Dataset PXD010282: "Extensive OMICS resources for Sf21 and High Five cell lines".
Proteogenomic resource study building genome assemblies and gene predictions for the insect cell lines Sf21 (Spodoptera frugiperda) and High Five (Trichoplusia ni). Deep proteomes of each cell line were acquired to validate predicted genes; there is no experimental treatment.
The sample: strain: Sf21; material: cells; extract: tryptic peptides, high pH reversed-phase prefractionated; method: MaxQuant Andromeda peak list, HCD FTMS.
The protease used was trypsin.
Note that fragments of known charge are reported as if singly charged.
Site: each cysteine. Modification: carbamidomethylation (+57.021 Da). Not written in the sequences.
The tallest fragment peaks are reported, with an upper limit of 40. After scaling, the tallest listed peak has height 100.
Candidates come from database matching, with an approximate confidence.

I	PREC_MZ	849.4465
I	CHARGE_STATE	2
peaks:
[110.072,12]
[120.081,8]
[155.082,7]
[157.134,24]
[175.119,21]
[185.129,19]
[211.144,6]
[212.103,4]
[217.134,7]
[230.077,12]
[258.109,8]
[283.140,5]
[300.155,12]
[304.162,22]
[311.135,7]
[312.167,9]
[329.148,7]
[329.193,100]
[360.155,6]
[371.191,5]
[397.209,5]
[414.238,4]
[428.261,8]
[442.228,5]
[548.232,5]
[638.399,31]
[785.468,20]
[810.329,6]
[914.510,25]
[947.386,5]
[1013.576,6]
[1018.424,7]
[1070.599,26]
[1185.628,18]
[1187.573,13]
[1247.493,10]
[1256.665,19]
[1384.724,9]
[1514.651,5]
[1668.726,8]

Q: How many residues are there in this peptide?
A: It has 17 residues.

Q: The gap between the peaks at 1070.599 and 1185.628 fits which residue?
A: The residue mass of aspartate (D) is 115.027, which matches the gap of 115.029.

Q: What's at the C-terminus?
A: R = arginine.

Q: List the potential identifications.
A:
1. ALEGAADGVEFPLVPGR (confident)

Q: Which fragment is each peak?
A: [(120.081, "imm. F"), (155.082, "PG internal"), (157.134, "a2"), (175.119, "y1"), (185.129, "b2"), (211.144, "PL internal"), (258.109, "EGA internal"), (300.155, "LEG internal"), (312.167, "y3-NH3"), (329.148, "EGAA internal"), (329.193, "y3"), (371.191, "b4"), (414.238, "a5"), (428.261, "y4"), (442.228, "b5"), (638.399, "y6"), (785.468, "y7"), (914.510, "y8"), (1013.576, "y9"), (1070.599, "y10"), (1185.628, "y11"), (1256.665, "y12"), (1384.724, "y14")]

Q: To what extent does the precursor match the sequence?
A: The calculated m/z is 849.4465, so the error is 0.0 ppm.